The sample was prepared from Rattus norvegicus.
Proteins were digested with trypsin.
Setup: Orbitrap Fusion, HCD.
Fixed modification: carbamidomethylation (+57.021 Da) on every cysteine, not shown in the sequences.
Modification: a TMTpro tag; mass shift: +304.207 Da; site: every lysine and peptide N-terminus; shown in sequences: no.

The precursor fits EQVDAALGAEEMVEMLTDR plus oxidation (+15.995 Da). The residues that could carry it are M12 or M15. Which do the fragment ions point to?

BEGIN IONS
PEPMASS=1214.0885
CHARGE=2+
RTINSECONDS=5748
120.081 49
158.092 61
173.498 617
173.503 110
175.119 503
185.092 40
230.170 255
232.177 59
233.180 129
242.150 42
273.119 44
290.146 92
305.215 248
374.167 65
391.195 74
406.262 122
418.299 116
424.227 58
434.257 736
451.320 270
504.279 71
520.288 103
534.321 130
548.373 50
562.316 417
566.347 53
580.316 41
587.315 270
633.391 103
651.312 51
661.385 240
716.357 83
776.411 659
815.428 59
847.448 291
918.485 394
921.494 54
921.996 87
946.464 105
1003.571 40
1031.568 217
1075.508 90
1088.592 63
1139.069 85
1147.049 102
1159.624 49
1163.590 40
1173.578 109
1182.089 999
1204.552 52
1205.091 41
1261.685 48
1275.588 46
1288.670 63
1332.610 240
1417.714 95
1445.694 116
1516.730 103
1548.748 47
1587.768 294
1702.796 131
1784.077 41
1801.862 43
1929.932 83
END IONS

Checked against y(5) at 651.312 and b(12) at 1548.748: M15 fits, no fit for M12. EQVDAALGAEEMVEM(+15.99)LTDR, with M15 as the site.

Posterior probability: 0.95
What each peak is:
* 175.12 = y(1)
* 290.15 = y(2)
* 391.20 = y(3)
* 504.28 = y(4)
* 651.31 = y(5)
* 434.26 = b(1)
* 562.32 = b(2)
* 661.39 = b(3)
* 776.41 = b(4)
* 847.45 = b(5)
* 918.49 = b(6)
* 1031.57 = b(7)
* 1088.59 = b(8)
* 1159.62 = b(9)
* 1288.67 = b(10)
* 1417.71 = b(11)
* 1548.75 = b(12)
* 158.09 = y(1)-NH3
* 273.12 = y(2)-NH3
* 374.17 = y(3)-NH3
* 587.32 = y(5)-CH4SO
* 716.36 = y(6)-CH4SO
* 815.43 = y(7)-CH4SO
* 946.46 = y(8)-CH4SO
* 1075.51 = y(9)-CH4SO
* 1204.55 = y(10)-CH4SO
* 1275.59 = y(11)-CH4SO
* 1332.61 = y(12)-CH4SO
* 1445.69 = y(13)-CH4SO
* 1516.73 = y(14)-CH4SO
* 1587.77 = y(15)-CH4SO
* 1702.80 = y(16)-CH4SO
* 1801.86 = y(17)-CH4SO
* 1929.93 = y(18)-CH4SO
* 406.26 = a(1)
* 534.32 = a(2)
* 633.39 = a(3)
* 1003.57 = a(7)
* 1182.09 = prec-CH4SO^2+
* 1205.09 = prec-H2O^2+
* 242.15 = internal ALG
* 305.22 = whole tag